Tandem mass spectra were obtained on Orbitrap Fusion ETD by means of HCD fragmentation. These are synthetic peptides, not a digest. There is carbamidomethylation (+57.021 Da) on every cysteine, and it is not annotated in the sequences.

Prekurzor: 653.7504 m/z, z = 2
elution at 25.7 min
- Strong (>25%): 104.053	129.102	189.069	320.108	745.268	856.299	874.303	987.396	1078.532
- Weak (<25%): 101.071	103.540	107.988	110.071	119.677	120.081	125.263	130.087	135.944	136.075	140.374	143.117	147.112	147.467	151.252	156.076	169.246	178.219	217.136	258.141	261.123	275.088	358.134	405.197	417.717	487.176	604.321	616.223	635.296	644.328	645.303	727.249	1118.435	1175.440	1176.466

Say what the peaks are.
874.303  y7
320.108  b3
987.396  y8
104.053  Imm-M
189.069  b2
745.268  y6
856.299  y7-18
1175.440  y10
156.076  y1
727.249  y6-18
110.071  Imm-H
487.176  y4
358.134  y3
616.223  y5
1118.435  y9

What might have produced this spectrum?
MGMIEEEESDH (0.99)

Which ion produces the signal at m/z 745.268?
m/z 745.268 represents y6, namely the last 6 residues (EEESDH), charge 1+.

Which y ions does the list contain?
y1, y3, y4, y5, y6, y7, y8, y9 and y10.